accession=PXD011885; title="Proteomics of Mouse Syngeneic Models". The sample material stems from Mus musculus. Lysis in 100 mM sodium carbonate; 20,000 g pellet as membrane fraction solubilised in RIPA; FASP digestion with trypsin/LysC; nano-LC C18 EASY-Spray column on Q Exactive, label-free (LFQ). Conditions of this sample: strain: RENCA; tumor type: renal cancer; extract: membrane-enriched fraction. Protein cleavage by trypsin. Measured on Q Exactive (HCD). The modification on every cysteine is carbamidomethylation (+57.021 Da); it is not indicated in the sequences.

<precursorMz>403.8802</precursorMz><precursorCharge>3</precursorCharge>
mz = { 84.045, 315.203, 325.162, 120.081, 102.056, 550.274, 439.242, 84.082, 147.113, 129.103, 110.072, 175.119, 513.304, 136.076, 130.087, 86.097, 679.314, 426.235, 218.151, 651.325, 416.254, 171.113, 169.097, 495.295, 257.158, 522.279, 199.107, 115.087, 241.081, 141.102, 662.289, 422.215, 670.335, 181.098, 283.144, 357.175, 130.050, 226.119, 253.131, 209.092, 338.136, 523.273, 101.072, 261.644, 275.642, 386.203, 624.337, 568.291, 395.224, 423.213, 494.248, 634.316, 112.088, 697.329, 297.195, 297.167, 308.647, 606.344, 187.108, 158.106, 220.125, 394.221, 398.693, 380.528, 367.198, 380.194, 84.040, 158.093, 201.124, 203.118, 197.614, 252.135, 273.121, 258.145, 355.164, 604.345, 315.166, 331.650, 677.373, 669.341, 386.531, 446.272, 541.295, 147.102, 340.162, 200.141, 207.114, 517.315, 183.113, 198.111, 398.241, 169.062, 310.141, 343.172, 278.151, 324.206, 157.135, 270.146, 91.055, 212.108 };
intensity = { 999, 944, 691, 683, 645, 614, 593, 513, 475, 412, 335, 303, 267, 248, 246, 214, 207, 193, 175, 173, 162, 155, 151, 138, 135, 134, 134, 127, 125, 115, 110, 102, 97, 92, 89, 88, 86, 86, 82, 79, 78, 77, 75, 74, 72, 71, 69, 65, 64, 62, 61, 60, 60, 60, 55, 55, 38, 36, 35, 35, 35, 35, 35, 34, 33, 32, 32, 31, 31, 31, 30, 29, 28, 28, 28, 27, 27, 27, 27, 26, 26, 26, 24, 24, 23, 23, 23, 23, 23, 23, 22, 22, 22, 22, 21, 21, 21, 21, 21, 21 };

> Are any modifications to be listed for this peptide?
Negative.

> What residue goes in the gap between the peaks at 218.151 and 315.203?
The residue matching the gap of 97.052 is proline (P), residue mass 97.053.

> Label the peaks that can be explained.
147.113 y_1
218.151 y_2
315.203 y_3
158.106 y_3²⁺
416.254 y_4
513.304 y_5
257.158 y_5²⁺
343.172 b_3
568.291 b_5
697.329 b_6
129.103 y_1-H2O
130.087 y_1-NH3
200.141 y_2-H2O
201.124 y_2-NH3
297.195 y_3-H2O
398.241 y_4-H2O
495.295 y_5-H2O
624.337 y_6-H2O
169.062 b_2-H2O
325.162 b_3-H2O
422.215 b_4-H2O
550.274 b_5-H2O
275.642 b_5-H2O²⁺
679.314 b_6-H2O
340.162 b_6-H2O²⁺
102.056 a_1
252.135 internal TPA-H2O
270.146 internal TPA
355.164 internal PQE
367.198 internal PTPA
439.242 internal GRPQ
84.045 immonium E-H2O
84.082 immonium K-NH3
101.072 immonium Q
112.088 immonium R-NH3

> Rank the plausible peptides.
- EGRPQEPTPAK (99%)

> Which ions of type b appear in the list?
b3, b5 and b6.